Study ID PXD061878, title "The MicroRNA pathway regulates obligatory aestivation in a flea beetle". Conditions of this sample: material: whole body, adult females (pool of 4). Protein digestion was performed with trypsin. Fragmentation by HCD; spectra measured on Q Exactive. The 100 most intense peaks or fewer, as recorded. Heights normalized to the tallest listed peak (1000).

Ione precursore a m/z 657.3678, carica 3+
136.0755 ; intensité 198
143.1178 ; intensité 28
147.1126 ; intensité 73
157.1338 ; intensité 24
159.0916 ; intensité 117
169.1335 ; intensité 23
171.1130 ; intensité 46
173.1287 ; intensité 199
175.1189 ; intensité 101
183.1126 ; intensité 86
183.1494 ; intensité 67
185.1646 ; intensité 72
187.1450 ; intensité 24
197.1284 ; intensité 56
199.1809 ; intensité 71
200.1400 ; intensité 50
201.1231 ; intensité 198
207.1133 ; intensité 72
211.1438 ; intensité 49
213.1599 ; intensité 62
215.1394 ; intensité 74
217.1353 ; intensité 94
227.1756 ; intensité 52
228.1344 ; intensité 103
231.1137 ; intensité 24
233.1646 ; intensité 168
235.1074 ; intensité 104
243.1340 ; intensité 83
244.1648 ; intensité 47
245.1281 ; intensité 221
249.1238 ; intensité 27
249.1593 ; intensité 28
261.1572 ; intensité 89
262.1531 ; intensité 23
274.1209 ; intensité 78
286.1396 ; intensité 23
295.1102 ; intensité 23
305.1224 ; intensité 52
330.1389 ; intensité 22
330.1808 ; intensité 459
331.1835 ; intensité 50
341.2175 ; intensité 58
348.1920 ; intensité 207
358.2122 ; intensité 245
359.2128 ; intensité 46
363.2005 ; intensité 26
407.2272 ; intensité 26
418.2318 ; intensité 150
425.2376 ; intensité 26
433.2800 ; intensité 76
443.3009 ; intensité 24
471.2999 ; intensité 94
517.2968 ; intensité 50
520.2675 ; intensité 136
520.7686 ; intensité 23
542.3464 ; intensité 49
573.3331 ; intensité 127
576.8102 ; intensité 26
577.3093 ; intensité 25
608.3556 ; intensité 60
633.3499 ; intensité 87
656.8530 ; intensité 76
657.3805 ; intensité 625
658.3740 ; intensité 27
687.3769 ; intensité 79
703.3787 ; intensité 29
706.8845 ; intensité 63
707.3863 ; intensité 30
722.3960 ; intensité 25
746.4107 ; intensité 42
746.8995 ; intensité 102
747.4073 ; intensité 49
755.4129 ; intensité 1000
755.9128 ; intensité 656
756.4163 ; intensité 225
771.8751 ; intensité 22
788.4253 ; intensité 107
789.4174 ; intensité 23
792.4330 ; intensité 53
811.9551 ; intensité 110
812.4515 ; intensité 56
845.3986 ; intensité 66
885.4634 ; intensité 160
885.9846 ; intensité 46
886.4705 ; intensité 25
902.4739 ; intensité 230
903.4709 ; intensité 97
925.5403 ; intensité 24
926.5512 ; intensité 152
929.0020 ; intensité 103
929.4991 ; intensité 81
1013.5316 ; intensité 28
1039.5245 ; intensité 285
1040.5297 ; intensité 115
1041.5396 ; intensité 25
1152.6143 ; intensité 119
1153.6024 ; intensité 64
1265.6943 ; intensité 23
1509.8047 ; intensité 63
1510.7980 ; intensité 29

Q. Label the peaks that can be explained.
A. {"175.12": "y1 +R", "262.15": "y2 +S", "363.20": "y3 +T", "573.33": "y5 +PL", "687.38": "y6 +N", "788.43": "y7 +T", "902.47": "y8 +N", "1039.52": "y9 +H", "520.27": "y9 2+", "1152.61": "y10 +L", "576.81": "y10 2+", "1265.69": "y11 +L", "633.35": "y11 2+", "706.88": "y12 2+ +F", "1509.80": "y13 +P", "755.41": "y13 2+", "811.96": "y14 2+ +I", "929.00": "y16 2+ +SF", "201.12": "b2 +IS", "348.19": "b3 +F", "245.13": "y2-NH3", "746.41": "y13-H2O 2+", "746.90": "y13-NH3 2+", "183.11": "b2-H2O", "330.18": "b3-H2O", "173.13": "a2", "183.15": "int IP-CO", "187.15": "int LT-CO", "197.13": "int LT-H2O", "199.18": "int LL-CO", "207.11": "int SF-CO", "211.14": "int IP", "215.14": "int LT", "227.18": "int LL", "233.16": "int FI-CO", "235.11": "int SF", "261.16": "int FI", "330.14": "int NTN", "358.21": "int FIP", "471.30": "int IPFL", "608.36": "int PFLLH", "722.40": "int PFLLHN", "331.18": "b3-H2O isotope", "359.21": "int FIP isotope", "520.77": "y9 2+ isotope", "577.31": "y10 2+ isotope", "707.39": "y12 2+ isotope", "747.41": "y13-NH3 2+ isotope", "755.91": "y13 2+ isotope", "756.42": "y13 2+ 2nd isotope", "812.45": "y14 2+ isotope", "903.47": "y8 isotope", "929.50": "y16 2+ isotope", "1040.53": "y9 isotope", "1041.54": "y9 2nd isotope", "1510.80": "y13 isotope"}

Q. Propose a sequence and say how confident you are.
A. ISFIPFLLHNTNPLTSR
Estimated probability: 99%

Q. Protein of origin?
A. SRCR domain-containing protein (PSYICH_LOCUS14755, A0A9P0GFS1), residues 839 to 855.

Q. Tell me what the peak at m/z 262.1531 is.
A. m/z 262.1531 is identified as y2, representing the last 2 residues (SR), charge 1+.

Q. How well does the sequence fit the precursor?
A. Referenced to the computed m/z of 657.3668, the error is +1.5 ppm.